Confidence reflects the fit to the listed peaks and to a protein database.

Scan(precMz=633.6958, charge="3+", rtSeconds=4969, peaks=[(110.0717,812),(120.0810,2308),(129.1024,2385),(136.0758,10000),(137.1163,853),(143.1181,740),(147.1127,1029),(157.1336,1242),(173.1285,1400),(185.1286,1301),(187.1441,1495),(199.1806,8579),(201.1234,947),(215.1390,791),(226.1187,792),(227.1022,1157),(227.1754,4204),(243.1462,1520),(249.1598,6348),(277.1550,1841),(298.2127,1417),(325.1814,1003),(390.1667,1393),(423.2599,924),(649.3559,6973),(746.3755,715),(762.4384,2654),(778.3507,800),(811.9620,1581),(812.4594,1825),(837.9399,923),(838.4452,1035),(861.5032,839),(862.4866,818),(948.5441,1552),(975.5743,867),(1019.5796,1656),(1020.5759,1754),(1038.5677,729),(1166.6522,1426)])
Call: LYTINKFASVLPEYLK [99%]
Modified residues: none | Elemental formula: C92H143N19O24 | Precursor mass error: +5.4 ppm | Backbone bonds with an ion: 9 of 15 | From protein: Condensin-2 complex subunit G2 (NCAPG2, Q86XI2) | Residues: 645-660 | Measured neutral mass: 1898.066 Da
Fragment assignments: 120.0810 F immonium, 129.1024 y1-H2O, 136.0758 Y immonium, 147.1127 y1, 187.1441 int(TI-CO), 215.1390 int(TI), 227.1022 int(PE), 243.1462 int(NK), 249.1598 a2, 277.1550 b2, 325.1814 y5++, 390.1667 int(PEY), 423.2599 y3, 649.3559 y5, 762.4384 y6, 811.9620 y14++, 812.4594 y14++ isotope, 861.5032 y7, 862.4866 b7-H2O, 948.5441 y8, 1019.5796 y9, 1020.5759 y9 isotope, 1038.5677 b9, 1166.6522 y10

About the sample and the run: Sample from Homo sapiens. Conditions of this sample: extract: whole proteome; method: triplex SILAC (light/medium/heavy), basic reversed-phase fractionation, Q Exactive; silac mix: light DMSO, medium lenalidomide 1 uM, heavy lenalidomide 10 uM; fraction: 07. The sample was digested using trypsin. Spectra were acquired by HCD fragmentation.